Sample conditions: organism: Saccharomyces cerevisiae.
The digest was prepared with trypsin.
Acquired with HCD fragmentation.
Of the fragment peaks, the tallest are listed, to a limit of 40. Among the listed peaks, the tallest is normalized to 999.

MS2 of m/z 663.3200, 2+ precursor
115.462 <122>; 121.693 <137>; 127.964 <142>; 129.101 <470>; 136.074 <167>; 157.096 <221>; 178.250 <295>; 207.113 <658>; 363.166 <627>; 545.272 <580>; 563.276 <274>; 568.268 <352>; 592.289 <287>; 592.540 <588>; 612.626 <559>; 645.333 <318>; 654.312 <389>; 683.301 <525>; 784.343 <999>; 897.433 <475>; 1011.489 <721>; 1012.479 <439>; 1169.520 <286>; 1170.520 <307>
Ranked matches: {"GVSANLTDTYER": 0.99}
Mods: none; Error: -0.3 ppm; Explained intensity: 49%; Bond coverage: 6 of 11; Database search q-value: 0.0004
Peak annotations:
y6	784.34
y8	1011.49
y5	683.30
y7	897.43
a2	129.10
prec-18^2+	654.31
y4	568.27
y10 isotope	1170.52
y10	1169.52
b2	157.10
immonium Y	136.07